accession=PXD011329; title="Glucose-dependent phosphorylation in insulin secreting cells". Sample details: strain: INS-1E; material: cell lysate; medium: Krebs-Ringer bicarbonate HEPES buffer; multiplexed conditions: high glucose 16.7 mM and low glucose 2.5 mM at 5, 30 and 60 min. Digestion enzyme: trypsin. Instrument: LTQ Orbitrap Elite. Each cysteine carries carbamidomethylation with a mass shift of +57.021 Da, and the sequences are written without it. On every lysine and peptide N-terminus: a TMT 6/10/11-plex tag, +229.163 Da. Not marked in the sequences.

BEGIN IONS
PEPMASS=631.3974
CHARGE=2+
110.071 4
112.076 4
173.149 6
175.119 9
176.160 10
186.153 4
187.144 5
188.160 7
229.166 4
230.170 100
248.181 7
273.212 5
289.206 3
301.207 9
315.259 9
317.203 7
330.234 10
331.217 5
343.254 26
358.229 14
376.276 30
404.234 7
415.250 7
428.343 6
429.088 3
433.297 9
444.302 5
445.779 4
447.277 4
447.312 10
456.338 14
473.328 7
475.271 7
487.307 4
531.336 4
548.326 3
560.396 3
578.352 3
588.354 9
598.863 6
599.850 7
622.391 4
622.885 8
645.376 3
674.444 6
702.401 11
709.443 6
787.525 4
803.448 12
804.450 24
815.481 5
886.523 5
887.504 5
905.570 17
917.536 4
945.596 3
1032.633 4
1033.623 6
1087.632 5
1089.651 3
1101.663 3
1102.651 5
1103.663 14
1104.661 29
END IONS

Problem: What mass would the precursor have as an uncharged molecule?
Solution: Computed: 1260.780 Da. Method: (m/z − 1.00728) × 2.

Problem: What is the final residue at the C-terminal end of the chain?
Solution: It is lysine (K).

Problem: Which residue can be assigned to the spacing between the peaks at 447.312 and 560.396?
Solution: They sit 113.084 apart, and that matches leucine or isoleucine (L/I) (residue mass 113.084).

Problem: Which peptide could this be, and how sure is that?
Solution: SSALNLAK (confident)

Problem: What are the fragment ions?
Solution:
230.170: intact tag
289.206: a1
317.203: b1
376.276: y1
404.234: b2
447.277: a3
447.312: y2
475.271: b3
560.396: y3
588.354: b4
622.391: precursor-H2O++
622.885: precursor-NH3++
674.444: y4
702.401: b5
787.525: y5
815.481: b6
886.523: b7
945.596: y7

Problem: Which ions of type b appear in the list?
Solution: b1, b2, b3, b4, b5, b6 and b7.